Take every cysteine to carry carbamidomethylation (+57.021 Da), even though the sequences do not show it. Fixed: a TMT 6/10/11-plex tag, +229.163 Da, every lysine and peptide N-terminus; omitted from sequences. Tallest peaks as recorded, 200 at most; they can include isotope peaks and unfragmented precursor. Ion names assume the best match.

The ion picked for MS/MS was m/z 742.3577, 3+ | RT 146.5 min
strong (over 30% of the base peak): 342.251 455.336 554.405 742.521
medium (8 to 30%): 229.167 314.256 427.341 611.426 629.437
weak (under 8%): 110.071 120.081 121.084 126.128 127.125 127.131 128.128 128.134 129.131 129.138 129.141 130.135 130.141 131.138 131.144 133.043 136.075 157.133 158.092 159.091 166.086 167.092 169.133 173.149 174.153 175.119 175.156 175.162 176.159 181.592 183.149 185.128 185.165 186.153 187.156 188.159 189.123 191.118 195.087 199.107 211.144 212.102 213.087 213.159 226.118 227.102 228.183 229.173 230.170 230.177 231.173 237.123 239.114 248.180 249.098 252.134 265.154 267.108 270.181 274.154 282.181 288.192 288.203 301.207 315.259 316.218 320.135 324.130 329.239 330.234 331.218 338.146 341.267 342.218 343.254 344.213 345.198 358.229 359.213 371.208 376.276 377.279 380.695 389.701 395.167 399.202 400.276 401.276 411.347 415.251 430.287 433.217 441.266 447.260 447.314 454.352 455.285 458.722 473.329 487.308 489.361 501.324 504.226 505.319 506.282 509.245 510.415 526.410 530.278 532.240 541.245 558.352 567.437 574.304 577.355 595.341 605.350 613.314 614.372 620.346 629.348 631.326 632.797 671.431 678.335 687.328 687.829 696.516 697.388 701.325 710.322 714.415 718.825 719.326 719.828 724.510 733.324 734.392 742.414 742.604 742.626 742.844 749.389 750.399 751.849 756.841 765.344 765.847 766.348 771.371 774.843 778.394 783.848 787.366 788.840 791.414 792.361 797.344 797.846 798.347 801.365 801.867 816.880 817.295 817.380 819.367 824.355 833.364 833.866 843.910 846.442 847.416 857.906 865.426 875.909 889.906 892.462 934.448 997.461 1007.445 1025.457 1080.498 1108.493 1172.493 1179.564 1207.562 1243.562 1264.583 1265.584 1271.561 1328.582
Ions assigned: 166.086 y1, 237.123 y2, 447.260 y4, 358.229 b1, 415.251 b2, 530.278 b3, 631.326 b4, 778.394 b5, 865.426 b6, 1025.457 b7, 1172.493 b8, 1271.561 b9, 1328.582 b10, 733.324 b11^2, 797.846 b12^2, 833.364 b13^2, 889.906 b14^2, 613.314 b4-18, 847.416 b6-18, 1007.445 b7-18, 1108.493 b8-64, 1207.562 b9-64, 1264.583 b10-64, 788.840 b12-18^2, 824.355 b13-18^2, 330.234 a1, 750.399 a5, 997.461 a7, 1243.562 a9, 110.071 H immonium, 120.081 F immonium, 133.043 C(cam) immonium, 230.170 intact tag, 126.128 tag reporter, 127.125 tag reporter, 127.131 tag reporter, 128.128 tag reporter, 128.134 tag reporter, 129.131 tag reporter, 129.138 tag reporter, 129.141 tag reporter, 130.135 tag reporter, 130.141 tag reporter, 131.138 tag reporter, 131.144 tag reporter, 121.084 F immonium M+1, 231.173 intact tag M+1, 798.347 b12^2 M+1, 833.866 b13^2 M+1, 1265.584 b10-64 M+1
Proposed peptide: QGDTFSCM(ox)VGHEALPLAF 0.90
Modifications: oxidation on M8; Formula: C95[13C]4H150N23[15N]O30S2; Error: +0.8 ppm; Share of listed intensity explained: 23%; Measured neutral mass: 2224.051 Da; Residues whose order the peaks leave open: P15-L16

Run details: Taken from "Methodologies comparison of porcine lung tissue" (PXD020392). Derived from Sus scrofa domesticus. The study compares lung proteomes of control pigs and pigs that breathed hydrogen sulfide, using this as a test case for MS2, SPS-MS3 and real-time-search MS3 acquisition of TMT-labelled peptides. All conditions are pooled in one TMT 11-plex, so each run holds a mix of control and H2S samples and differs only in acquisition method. Recorded for this sample: material: lung tissue; tmt mix: control and hydrogen sulfide inhalation lung samples; fraction: fraction 4. For digestion, trypsin was used. Instrument: Orbitrap Fusion Lumos (fragmentation by HCD).